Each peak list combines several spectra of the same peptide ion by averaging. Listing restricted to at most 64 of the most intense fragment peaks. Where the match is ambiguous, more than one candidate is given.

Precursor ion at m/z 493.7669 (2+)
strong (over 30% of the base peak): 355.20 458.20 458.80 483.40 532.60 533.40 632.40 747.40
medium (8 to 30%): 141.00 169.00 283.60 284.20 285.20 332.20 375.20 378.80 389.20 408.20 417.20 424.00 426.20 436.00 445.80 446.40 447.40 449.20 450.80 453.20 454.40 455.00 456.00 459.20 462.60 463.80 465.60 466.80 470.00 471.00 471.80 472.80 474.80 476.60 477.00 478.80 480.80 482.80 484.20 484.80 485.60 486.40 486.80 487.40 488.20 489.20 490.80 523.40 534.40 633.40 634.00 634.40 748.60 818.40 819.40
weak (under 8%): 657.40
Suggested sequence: APADVSATVR - 99%
Intensity explained: 38%
Bonds covered: 7 of 9
Identified fragments: {"375.20": "y3+", "446.40": "y4+", "533.40": "y5+", "632.40": "y6+", "747.40": "y7+", "818.40": "y8+", "458.20": "y9++", "169.00": "b2+", "355.20": "b4+", "484.80": "parent-H2O++", "534.40": "y5+ 13C", "633.40": "y6+ 13C", "819.40": "y8+ 13C"}

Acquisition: The material is from Danio rerio. Tandem mass spectra were obtained by CID. Fragment masses are of low resolution, good to about 0.5 m/z.